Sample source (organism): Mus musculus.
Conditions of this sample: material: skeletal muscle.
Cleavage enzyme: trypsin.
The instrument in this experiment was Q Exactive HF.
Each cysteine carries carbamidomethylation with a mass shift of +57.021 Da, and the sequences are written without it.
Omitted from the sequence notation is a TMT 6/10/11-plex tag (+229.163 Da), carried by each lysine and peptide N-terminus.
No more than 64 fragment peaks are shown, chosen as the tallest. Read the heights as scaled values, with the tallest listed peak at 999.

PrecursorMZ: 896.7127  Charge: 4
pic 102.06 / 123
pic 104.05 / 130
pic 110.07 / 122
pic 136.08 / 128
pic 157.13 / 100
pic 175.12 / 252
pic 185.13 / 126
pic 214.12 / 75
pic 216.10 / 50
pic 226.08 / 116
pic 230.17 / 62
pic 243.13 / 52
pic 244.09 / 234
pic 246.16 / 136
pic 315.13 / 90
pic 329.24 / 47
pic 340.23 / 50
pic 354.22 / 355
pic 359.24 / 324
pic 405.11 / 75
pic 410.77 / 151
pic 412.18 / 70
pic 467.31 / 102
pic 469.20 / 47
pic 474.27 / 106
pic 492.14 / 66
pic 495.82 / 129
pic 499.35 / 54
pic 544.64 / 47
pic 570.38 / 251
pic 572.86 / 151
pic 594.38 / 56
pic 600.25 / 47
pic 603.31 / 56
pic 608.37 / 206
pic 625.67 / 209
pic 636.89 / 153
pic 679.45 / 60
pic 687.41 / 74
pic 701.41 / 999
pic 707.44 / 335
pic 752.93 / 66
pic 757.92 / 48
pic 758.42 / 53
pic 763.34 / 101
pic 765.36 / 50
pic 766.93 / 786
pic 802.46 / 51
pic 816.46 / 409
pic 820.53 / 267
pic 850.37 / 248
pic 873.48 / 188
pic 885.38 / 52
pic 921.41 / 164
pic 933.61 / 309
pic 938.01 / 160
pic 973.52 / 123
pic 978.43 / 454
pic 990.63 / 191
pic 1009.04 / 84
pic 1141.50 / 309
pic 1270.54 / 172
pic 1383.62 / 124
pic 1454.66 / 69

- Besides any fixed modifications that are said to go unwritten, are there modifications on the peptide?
  Nope.

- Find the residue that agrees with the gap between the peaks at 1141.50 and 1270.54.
  Here the gap is 129.04, a match for glutamate (E) with its residue mass of 129.04.

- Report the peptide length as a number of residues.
  It contains 33 residues.

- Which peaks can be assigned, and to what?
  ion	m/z
b13 2+	701.41
b14 2+	766.93
y9	978.43
b15 2+	816.46
b5 2+	354.22
b5	707.44
y3	359.24
b7	933.61
y10	1141.50
b6	820.53
y1	175.12
b4	570.38
y7	850.37
internal NE	244.09
b11 2+	608.37
b8	990.63
b16 2+	873.48
y11	1270.54
y8	921.41
b17 2+	938.01
b12 2+	636.89
b6 2+	410.77
b10 2+	572.86
y2	246.16
M immonium	104.05
b8 2+	495.82
Y immonium	136.08
internal AL	185.13
y12	1383.62
b18 2+	973.52
E immonium	102.06
H immonium	110.07
internal NE-H2O	226.08
y4	474.27
b7 2+	467.31
y6	763.34
internal AL-CO	157.13
internal NEA	315.13
b19 2+	1009.04
internal VN	214.12
internal CED	405.11
internal PGAGE	412.18
y13	1454.66
internal SCED	492.14
intact tag	230.17
a5	679.45
y5	603.31
b3	499.35
b14-H2O 2+ M+1	758.42
internal LE	243.13
internal GAS	216.10
b14-H2O 2+	757.92
b1	329.24

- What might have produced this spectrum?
    VLGAHILGPGAGEMVNEAALALEYGASCEDIAR | firm, 99%

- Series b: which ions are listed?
  b1, b3, b4, b5, b6, b7, b8, b10, b11, b12, b13, b14, b15, b16, b17, b18 and b19.

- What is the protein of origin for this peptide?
  Dihydrolipoyl dehydrogenase, mitochondrial (Dld, O08749), residues 450 to 482.